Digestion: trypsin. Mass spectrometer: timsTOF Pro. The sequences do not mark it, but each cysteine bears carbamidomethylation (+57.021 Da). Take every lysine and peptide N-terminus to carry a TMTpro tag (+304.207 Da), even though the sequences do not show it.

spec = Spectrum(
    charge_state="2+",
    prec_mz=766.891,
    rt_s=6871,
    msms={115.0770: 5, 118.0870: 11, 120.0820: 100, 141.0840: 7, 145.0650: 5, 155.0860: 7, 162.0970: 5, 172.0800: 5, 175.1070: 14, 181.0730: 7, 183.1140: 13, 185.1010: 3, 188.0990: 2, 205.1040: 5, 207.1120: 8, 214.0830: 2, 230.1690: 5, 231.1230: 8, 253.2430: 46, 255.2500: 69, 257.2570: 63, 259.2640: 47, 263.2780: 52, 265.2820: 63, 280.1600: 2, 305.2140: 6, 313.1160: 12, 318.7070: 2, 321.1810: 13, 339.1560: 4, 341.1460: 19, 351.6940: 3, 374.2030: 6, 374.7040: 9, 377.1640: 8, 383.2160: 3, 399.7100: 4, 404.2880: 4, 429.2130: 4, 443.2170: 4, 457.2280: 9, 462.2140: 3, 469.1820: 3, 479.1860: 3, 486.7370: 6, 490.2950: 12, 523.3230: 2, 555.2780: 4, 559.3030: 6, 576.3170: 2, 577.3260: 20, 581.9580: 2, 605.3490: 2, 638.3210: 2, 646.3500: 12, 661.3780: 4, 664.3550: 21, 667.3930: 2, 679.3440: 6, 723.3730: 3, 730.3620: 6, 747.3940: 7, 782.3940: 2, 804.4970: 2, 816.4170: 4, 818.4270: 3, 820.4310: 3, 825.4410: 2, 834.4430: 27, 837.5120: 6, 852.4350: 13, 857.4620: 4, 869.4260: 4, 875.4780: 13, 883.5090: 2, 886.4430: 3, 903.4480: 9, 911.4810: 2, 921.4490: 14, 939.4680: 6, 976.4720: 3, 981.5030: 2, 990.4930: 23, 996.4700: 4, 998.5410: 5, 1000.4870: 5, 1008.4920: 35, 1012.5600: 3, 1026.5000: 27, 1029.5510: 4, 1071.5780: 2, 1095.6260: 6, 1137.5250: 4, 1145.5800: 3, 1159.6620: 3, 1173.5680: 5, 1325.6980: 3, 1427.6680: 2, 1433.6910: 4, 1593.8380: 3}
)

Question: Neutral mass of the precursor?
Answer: 1531.767 Da, where the mass equals 2 times (m/z − 1.00728).

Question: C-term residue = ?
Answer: V (valine).

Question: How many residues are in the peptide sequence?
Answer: The peptide has 12 residues.

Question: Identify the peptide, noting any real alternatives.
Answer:
* NASSTSSSFLEV (0.99)

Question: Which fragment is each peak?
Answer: y1 118.0870; imm(F) 120.0820; whole tag 305.2140; b2 490.2950; b3 577.3260; b4-18 646.3500; b4 664.3550; b5-18 747.3940; b6 852.4350; y8 869.4260; b7-18 921.4490; b7 939.4680; b8-18 1008.4920; b8 1026.5000; a9 1145.5800; b9 1173.5680

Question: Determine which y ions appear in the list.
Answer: y1 and y8.

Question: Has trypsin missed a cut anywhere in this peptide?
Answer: The peptide contains none.

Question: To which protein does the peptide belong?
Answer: Calcium-transporting ATPase (A0A8C2QPU1), residues 942 to 953; number of other genes with the same peptide: 1.